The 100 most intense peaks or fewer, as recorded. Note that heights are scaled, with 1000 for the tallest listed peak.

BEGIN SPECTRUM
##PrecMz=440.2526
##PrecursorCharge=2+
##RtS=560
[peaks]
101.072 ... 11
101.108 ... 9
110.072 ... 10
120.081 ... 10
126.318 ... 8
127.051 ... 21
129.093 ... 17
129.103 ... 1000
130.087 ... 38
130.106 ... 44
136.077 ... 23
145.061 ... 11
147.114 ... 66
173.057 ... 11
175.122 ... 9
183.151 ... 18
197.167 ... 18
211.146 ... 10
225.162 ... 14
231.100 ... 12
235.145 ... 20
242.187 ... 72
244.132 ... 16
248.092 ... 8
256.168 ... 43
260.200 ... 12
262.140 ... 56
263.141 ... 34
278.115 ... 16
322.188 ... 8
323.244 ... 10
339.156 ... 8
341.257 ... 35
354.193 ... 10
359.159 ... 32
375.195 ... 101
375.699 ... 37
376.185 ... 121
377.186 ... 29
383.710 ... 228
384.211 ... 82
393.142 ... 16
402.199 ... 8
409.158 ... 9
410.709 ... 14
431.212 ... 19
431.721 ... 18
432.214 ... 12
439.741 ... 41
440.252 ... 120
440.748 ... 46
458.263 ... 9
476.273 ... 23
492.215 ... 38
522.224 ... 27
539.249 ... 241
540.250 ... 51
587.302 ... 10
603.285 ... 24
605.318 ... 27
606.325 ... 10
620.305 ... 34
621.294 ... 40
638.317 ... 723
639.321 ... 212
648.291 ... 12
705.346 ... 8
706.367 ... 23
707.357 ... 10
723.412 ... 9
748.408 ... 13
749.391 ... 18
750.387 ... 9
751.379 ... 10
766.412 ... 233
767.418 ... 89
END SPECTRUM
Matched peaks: 101.108: imm K; 129.103: y1-H2O; 130.087: y1-NH3; 130.106: y1-H2O isotope; 136.077: imm Y; 147.114: y1; 225.162: b2-NH3; 235.145: internal VY-CO; 242.187: b2; 244.132: y2-H2O; 262.140: y2; 263.141: internal VY; 278.115: internal YN; 323.244: b3-H2O; 341.257: b3; 359.159: y3-NH3; 375.195: y6-NH3++; 375.699: y6-NH3++ isotope; 376.185: y3; 377.186: internal VYN; 383.710: y6++; 384.211: y6++ isotope; 393.142: internal YND; 440.252: parent++; 492.215: internal VYND; 522.224: y4-NH3; 539.249: y4; 540.250: y4 isotope; 620.305: y5-H2O; 621.294: y5-NH3; 638.317: y5; 639.321: y5 isotope; 748.408: y6-H2O; 749.391: y6-NH3; 766.412: y6; 767.418: y6 isotope
Proposed peptide: IKVYNDK
Probability: 99%
Also possible: none
PTMs: none | Calculated mass: 878.4862 Da | Precursor error: +5.1 ppm | Backbone bonds with an ion: 6 of 6 | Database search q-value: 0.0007 | Protein match: DUF1722 domain-containing protein (C3Y92_13615, A0A4P6HME1) | Precursor neutral mass: 878.491 Da | Order taken from the database: none

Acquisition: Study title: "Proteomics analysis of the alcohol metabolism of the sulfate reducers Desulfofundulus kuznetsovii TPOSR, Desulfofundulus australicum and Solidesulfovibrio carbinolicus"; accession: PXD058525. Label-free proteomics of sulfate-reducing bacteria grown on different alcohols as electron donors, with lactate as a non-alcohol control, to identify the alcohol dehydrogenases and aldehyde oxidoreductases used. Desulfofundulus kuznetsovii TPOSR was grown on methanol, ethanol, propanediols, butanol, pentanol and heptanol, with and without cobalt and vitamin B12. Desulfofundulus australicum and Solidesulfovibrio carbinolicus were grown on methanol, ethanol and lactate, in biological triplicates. Sample conditions: material: cells; genotype: wild type; treatment: electron donor: methanol; dose: 20 mM; medium: sulfate basal medium with cobalt and vitamin B12; time: mid-exponential phase. Peptides were produced with trypsin as the protease. Setup: Orbitrap Exploris 480, HCD.